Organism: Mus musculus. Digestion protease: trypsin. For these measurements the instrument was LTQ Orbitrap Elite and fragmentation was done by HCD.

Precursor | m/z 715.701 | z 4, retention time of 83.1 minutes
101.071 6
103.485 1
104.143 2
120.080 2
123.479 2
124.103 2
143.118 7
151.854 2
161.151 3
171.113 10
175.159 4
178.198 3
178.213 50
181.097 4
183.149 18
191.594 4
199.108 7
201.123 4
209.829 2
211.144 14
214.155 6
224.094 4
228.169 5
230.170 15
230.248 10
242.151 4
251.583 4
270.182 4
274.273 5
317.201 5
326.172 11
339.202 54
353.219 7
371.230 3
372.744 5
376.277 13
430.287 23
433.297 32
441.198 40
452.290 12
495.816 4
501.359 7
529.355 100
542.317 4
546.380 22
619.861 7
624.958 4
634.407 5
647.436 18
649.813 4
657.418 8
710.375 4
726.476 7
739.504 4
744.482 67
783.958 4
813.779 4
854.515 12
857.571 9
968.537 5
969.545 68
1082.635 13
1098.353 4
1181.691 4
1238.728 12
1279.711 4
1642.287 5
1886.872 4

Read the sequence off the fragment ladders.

At charge 4+, a precursor m/z of 715.701 gives a neutral mass of 2858.775 Da.

The y series is read from the C-terminus and starts from water plus a proton (19.018):
y1 376.277: +357.259 = K(+229.16)
y2 433.297: +57.020 = G
y3 546.380: +113.083 = L/I
y4 647.436: +101.056 = T
y5 744.482: +97.046 = P
y6 857.571: +113.089 = L/I
From the end of the y ladder to the whole peptide (MH+): 2002.21 = residues not identified by this step

b ladder as read from the N-terminus, with a proton (1.007) as the base:
b1 317.201: +316.194 = S with the terminal +229.16
b2 430.287: +113.086 = L/I
b3 529.355: +99.068 = V
b5 739.504: +210.149 = tentatively L/I + P, order unknown
b6 854.515: +115.011 = D
b7 969.545: +115.030 = D
b8 1082.635: +113.090 = L/I
b9 1181.691: +99.056 = V
b10 1238.728: +57.037 = G

Given the precursor mass, the b ion at 1238.728 and the y ion at 857.571 break bonds that are 764.49 apart: residues not identified by this step

Partial sequence: [TMT6plex]-SLV(210.149 Da)DDLVG(764.49 Da)LPTLGK[TMT6plex]. Read L as L or I.

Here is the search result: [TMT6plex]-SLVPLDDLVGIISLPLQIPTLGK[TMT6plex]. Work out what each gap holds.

- PL: calculated 210.137, observed 210.149
- IISLPLQ: calculated 764.480, observed 764.49
Peptide mass: 2858.750 Da (calculated).

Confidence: 90%
What each peak is:
101.071,imm Q
143.118,GI-CO internal
171.113,GI internal
181.097,PT-H2O internal
183.149,PL-CO internal
199.108,PT internal
201.123,IS internal
211.144,PL internal
214.155,LQ-CO internal
230.170,cleaved tag
242.151,LQ internal
270.182,LVG internal
317.201,b1
326.172,PLD internal
339.202,PLQ internal
371.230,GIIS internal
372.744,y5 2+
376.277,y1
430.287,b2
433.297,y2
441.198,PLDD internal
452.290,LPLQ internal
501.359,a3
529.355,b3
546.380,y3
647.436,y4
726.476,y5-H2O
739.504,b5
744.482,y5
854.515,b6
857.571,y6
969.545,b7
1082.635,b8
1181.691,b9
1238.728,b10